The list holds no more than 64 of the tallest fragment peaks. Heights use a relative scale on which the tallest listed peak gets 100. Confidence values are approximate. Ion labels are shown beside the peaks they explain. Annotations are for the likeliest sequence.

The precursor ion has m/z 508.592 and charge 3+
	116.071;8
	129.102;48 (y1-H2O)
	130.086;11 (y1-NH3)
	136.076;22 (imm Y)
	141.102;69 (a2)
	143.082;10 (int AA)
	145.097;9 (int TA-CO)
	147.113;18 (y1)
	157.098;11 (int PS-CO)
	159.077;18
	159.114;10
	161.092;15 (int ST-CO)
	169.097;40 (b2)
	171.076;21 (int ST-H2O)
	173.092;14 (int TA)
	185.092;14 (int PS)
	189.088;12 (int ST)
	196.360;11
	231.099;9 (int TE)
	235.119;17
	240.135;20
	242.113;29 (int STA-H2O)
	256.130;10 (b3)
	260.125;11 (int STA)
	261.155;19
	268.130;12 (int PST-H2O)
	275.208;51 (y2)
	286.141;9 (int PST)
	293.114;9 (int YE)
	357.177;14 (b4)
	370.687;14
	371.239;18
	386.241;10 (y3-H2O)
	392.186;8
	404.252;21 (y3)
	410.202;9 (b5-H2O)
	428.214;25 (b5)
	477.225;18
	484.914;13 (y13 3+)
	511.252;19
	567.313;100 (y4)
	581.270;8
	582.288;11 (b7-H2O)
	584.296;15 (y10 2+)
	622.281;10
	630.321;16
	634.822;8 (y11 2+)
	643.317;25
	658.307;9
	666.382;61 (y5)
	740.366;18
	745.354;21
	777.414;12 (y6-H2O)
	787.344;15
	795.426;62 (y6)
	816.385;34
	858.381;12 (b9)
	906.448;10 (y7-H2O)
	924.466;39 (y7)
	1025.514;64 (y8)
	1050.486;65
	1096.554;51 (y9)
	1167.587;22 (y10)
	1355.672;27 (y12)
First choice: APSTAATEEVYEKK (99%)
PTMs: none
Formula: C66H106N16O25
Calculated mass: 1522.7515 Da
Cleavages seen: 13 of 13
Protein: Cytochrome P450 (SMACR_07502, A0A8S8ZDS4)

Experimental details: Taxon: Sordaria macrospora. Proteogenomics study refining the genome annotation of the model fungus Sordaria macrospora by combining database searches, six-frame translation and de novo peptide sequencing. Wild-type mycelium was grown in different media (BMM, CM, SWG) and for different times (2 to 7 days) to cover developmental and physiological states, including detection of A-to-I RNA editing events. The digestion used trypsin.